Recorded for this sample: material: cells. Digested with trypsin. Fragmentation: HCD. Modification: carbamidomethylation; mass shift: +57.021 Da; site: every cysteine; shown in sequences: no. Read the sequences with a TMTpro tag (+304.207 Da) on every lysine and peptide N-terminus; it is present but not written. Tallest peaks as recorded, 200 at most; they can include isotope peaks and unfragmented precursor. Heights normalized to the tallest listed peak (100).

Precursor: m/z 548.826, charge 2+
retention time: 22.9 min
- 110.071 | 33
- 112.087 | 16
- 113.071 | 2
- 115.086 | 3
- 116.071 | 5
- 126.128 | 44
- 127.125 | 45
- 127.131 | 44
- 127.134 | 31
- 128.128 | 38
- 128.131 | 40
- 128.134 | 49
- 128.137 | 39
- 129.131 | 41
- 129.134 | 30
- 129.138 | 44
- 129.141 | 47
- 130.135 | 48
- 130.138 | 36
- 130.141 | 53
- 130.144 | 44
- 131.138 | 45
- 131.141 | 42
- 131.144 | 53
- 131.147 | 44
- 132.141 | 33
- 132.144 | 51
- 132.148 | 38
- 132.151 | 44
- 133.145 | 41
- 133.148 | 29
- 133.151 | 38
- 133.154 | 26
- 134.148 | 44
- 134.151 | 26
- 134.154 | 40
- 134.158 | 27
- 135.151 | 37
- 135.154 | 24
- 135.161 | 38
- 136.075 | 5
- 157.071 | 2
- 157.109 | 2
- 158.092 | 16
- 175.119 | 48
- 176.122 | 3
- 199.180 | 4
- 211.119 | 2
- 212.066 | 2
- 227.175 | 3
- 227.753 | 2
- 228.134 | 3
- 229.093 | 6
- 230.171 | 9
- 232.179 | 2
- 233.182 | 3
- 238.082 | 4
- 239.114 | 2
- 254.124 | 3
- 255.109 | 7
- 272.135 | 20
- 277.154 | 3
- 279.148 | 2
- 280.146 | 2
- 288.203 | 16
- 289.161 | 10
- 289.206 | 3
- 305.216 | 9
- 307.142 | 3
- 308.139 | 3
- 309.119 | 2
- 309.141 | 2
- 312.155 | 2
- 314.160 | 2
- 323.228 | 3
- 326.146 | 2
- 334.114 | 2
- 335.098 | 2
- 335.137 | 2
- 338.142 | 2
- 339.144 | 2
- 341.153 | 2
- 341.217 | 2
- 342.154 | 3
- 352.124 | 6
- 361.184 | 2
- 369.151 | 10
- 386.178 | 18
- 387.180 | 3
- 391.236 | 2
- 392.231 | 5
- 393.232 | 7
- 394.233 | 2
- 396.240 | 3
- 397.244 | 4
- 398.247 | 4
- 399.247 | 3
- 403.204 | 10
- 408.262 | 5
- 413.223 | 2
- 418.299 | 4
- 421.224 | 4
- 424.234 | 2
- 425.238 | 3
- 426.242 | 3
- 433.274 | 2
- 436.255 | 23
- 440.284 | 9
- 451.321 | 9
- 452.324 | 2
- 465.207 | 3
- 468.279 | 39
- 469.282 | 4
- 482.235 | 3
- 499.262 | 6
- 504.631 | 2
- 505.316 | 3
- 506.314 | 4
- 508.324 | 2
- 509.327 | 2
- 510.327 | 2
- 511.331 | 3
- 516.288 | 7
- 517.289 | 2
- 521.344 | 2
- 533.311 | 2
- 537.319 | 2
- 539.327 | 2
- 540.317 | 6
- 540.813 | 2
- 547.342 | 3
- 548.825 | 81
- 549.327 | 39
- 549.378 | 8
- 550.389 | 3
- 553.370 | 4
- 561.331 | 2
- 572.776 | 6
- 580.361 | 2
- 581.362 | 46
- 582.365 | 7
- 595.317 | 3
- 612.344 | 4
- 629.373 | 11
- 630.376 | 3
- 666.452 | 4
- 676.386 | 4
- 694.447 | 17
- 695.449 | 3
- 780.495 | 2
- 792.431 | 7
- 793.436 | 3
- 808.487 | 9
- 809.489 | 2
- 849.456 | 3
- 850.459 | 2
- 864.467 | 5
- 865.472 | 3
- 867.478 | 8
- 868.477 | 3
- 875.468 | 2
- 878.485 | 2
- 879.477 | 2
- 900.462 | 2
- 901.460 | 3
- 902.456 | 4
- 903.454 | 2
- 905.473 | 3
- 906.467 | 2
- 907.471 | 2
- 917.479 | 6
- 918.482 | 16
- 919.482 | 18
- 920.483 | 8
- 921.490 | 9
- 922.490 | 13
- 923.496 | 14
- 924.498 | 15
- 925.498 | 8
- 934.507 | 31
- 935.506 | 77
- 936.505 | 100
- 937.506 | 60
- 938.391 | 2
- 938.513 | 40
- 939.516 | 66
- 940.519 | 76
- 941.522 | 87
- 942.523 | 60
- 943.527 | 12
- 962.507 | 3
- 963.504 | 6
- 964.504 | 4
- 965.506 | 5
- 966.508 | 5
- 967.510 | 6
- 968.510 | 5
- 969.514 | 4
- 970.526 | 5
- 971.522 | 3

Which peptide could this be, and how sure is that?
#1 LYLGGNR (highly likely)

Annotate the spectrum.
548.825 → p++
130.141 → reporter ion
131.144 → reporter ion
132.144 → reporter ion
128.134 → reporter ion
130.135 → reporter ion
175.119 → y1
129.141 → reporter ion
581.362 → b2
131.138 → reporter ion
127.125 → reporter ion
127.131 → reporter ion
131.147 → reporter ion
130.144 → reporter ion
132.151 → reporter ion
129.138 → reporter ion
126.128 → reporter ion
134.148 → reporter ion
131.141 → reporter ion
133.145 → reporter ion
129.131 → reporter ion
134.154 → reporter ion
128.131 → reporter ion
549.327 → p++ isotope
128.137 → reporter ion
128.128 → reporter ion
132.148 → reporter ion
133.151 → reporter ion
135.161 → reporter ion
135.151 → reporter ion
130.138 → reporter ion
132.141 → reporter ion
127.134 → reporter ion
129.134 → reporter ion
133.148 → reporter ion
134.158 → reporter ion
133.154 → reporter ion
134.151 → reporter ion
135.154 → reporter ion
272.135 → y2-NH3
386.178 → y4-NH3
694.447 → b3
158.092 → y1-NH3
112.087 → imm. R-NH3
289.161 → y2
403.204 → y4
305.216 → tag ion
808.487 → b5
516.288 → y5
582.365 → b2 isotope
499.262 → y5-NH3
540.317 → p-NH3++
136.075 → imm. Y
553.370 → a2
418.299 → b1
666.452 → a3
695.449 → b3 isotope
387.180 → y4-NH3 isotope
176.122 → y1 isotope
809.489 → b5 isotope
517.289 → y5 isotope
157.109 → y1-H2O
780.495 → a5

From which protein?
Leucine-rich repeat-containing protein 10B (LRRC10B, A6NIK2), residues 95 to 101.

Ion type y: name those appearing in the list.
y1, y2, y4 and y5.

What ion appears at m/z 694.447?
m/z 694.447, ion b3, the first 3 residues (LYL), charge 1+.

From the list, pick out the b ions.
b1, b2, b3 and b5.